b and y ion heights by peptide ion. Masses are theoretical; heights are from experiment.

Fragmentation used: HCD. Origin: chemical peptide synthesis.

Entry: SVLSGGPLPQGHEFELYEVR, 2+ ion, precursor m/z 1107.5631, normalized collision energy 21
175.119  42 "y1"
187.108  8 "b2"
274.187  54 "y2"
300.192  5 "b3"
403.230  27 "y3"
501.267  11 "b6"
566.293  25 "y4"
598.320  7 "b7"
679.377  24 "y5"
711.404  52 "b8"
752.365  30 "y12++"
808.420  15 "y6"
857.433  50 "y14++"
885.944  43 "y15++"
914.455  55 "y16++"
936.515  16 "b10"
955.488  22 "y7"
957.971  71 "y17++"
1014.513  65 "y18++"
1084.531  25 "y8"
1130.595  15 "b12"
1221.590  12 "y9"
1259.638  11 "b13"
1278.611  31 "y10"
1406.670  12 "y11"
1406.706  12 "b14"
1503.723  100 "y12"
1535.749  14 "b15"
1940.939  15 "b18"

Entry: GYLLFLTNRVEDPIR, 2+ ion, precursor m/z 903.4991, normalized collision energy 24
175.119  7 "y1"
221.092  1 "b2"
334.176  4 "b3"
385.256  100 "y3"
447.260  2 "b4"
500.283  10 "y4"
629.325  1 "y5"
728.394  1 "y6"
1306.715  6 "b11"
1421.742  56 "b12"
1631.879  3 "b14"

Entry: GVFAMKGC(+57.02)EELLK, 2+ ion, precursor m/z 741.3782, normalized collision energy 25
147.113  54 "y1"
260.197  32 "y2"
304.166  31 "b3"
373.281  10 "y3"
375.203  61 "b4"
506.243  11 "b5"
555.241  13 "b10++"
589.799  32 "y10++"
663.333  86 "y11++"
848.418  100 "y7"
976.513  59 "y8"
1107.554  41 "y9"
1109.475  13 "b10"
1335.644  18 "b12"

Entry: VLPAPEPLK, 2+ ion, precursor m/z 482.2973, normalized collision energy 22
147.113  1 "y1"
213.160  12 "b2"
292.176  1 "y5++"
310.213  1 "b3"
327.695  1 "y6++"
357.250  1 "y3"
376.221  100 "y7++"
381.250  1 "b4"
432.763  2 "y8++"
583.345  7 "y5"
654.382  1 "y6"
751.435  34 "y7"
864.519  1 "y8"

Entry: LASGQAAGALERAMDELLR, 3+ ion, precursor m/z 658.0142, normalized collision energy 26
175.119  3 "y1"
185.128  25 "b2"
272.160  7 "b3"
329.182  1 "b4"
457.241  3 "b5"
528.278  3 "b6"
530.330  4 "y4"
566.793  2 "y9++"
599.315  2 "b7"
623.335  4 "y10++"
645.357  1 "y5"
658.853  9 "y11++"
687.364  27 "y12++"
722.882  31 "y13++"
758.401  44 "y14++"
822.430  12 "y15++"
850.941  20 "y16++"
894.457  100 "y17++"
929.976  22 "y18++"

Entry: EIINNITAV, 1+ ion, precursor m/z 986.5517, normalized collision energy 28
243.134  26 "b2"
290.171  4 "y3"
356.218  13 "b3"
470.261  21 "b4"
584.304  100 "b5"
631.341  4 "y6"
697.388  85 "b6"
744.425  7 "y7"
798.436  12 "b7"
869.473  11 "b8"

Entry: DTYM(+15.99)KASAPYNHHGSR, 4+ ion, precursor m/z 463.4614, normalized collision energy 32
175.119  11 "y1"
217.082  16 "b2"
228.619  12 "y4++"
297.149  12 "y5++"
319.172  23 "y3"
323.155  26 "y8+++"
354.170  10 "y6++"
380.145  2 "b3"
435.702  18 "y7++"
442.222  6 "y12+++"
456.231  34 "y4"
484.228  100 "y8++"
491.233  10 "y13+++"
519.747  13 "y9++"
527.181  3 "b4"
545.588  11 "y14+++"
563.263  17 "y10++"
579.271  5 "y15+++"
593.290  18 "y5"
598.781  21 "y11++"
662.829  15 "y12++"
707.333  14 "y6"
726.313  2 "b6"
795.344  4 "b14++"
813.345  5 "b7"
870.397  9 "y7"
967.449  8 "y8"

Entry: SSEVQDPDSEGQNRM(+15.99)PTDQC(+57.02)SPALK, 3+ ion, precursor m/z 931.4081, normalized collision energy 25
147.113  2 "y1"
175.071  8 "b2"
260.197  1 "y2"
304.114  51 "b3"
331.234  1 "y3"
403.182  40 "b4"
428.287  5 "y4"
515.319  2 "y5"
531.241  12 "b5"
558.771  4 "y10++"
632.289  1 "y11++"
646.268  23 "b6"
675.349  1 "y6"
710.340  2 "y12++"
743.321  1 "b7"
767.361  5 "y13++"
803.408  7 "y7"
831.390  3 "y14++"
838.844  2 "b15++"
858.348  1 "b8"
859.901  12 "y15++"
918.435  2 "y8"
924.422  4 "y16++"
945.380  1 "b9"
967.938  12 "y17++"
1025.452  4 "y18++"
1073.978  100 "y19++"
1116.535  6 "y10"
1131.492  51 "y20++"
1195.521  39 "y21++"
1245.055  10 "y22++"
1309.577  2 "y23++"

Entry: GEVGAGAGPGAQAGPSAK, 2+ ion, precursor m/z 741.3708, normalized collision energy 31
147.113  4 "y1"
187.071  26 "b2"
218.150  4 "y2"
286.140  11 "b3"
305.182  2 "y3"
343.161  8 "b4"
402.235  14 "y4"
414.198  9 "b5"
442.235  19 "y10++"
459.256  30 "y5"
470.746  17 "y11++"
530.293  24 "y6"
534.775  6 "y13++"
542.257  8 "b7"
570.294  4 "y14++"
598.805  8 "y15++"
599.278  7 "b8"
648.339  8 "y16++"
658.352  14 "y7"
696.331  1 "b9"
729.389  7 "y8"
753.353  1 "b10"
786.410  9 "y9"
824.390  1 "b11"
883.463  70 "y10"
940.485  100 "y11"
952.448  1 "b12"
1011.522  26 "y12"
1023.485  1 "b13"
1068.543  60 "y13"
1080.507  1 "b14"
1139.580  11 "y14"
1196.602  23 "y15"
1295.670  2 "y16"

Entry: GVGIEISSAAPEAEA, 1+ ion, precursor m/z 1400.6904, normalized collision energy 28
456.245  15 "b5"
516.230  100 "y5"
569.329  13 "b6"
587.267  47 "y6"
814.430  24 "b9"
832.368  20 "y9"
885.468  80 "b10"
1311.643  13 "b14"

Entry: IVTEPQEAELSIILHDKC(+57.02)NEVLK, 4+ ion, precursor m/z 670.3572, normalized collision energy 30
147.113  9 "y1"
213.160  29 "b2"
260.197  8 "y2"
314.207  6 "b3"
359.265  2 "y3"
443.250  9 "b4"
540.303  2 "b5"
571.785  10 "y9++"
604.329  2 "y15+++"
628.327  11 "y10++"
668.361  9 "b6"
671.022  6 "y17+++"
684.869  15 "y11++"
741.411  13 "y12++"
746.060  100 "y19+++"
762.381  4 "y6"
784.927  40 "y13++"
797.404  7 "b7"
841.469  28 "y14++"
868.441  5 "b8"
890.476  3 "y7"
905.990  24 "y15++"
941.509  19 "y16++"
997.484  8 "b9"
1005.503  4 "y8"
1006.030  19 "y17++"
1070.059  3 "y18++"
1110.568  3 "b10"
1118.586  16 "y19++"
1142.562  6 "y9"
1255.646  4 "y10"

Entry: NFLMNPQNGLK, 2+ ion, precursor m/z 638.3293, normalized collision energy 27
147.113  5 "y1"
260.197  1 "y2"
262.119  76 "b2"
317.218  6 "y3"
328.690  1 "y6++"
375.203  100 "b3"
385.711  2 "y7++"
431.261  9 "y4"
451.232  2 "y8++"
506.243  8 "b4"
507.774  5 "y9++"
559.320  3 "y5"
581.308  3 "y10++"
620.286  4 "b5"
656.373  89 "y6"
717.339  1 "b6"
770.416  65 "y7"
845.397  1 "b7"
901.456  92 "y8"
959.440  1 "b8"
1014.540  69 "y9"
1016.462  1 "b9"
1129.546  1 "b10"
1161.609  1 "y10"

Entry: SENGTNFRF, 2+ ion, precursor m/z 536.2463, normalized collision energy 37
166.086  12 "y1"
217.082  50 "b2"
292.153  1 "y4++"
322.187  18 "y2"
331.125  2 "b3"
388.146  1 "b4"
469.256  24 "y3"
583.299  39 "y4"
684.346  22 "y5"
741.368  60 "y6"
855.411  100 "y7"
984.453  2 "y8"

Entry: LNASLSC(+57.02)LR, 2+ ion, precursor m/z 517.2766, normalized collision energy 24
175.119  12 "y1"
228.134  57 "b2"
299.171  26 "b3"
368.195  9 "y6++"
386.203  7 "b4"
448.234  11 "y3"
499.287  8 "b5"
535.266  55 "y4"
648.350  39 "y5"
735.382  54 "y6"
806.419  100 "y7"
920.462  42 "y8"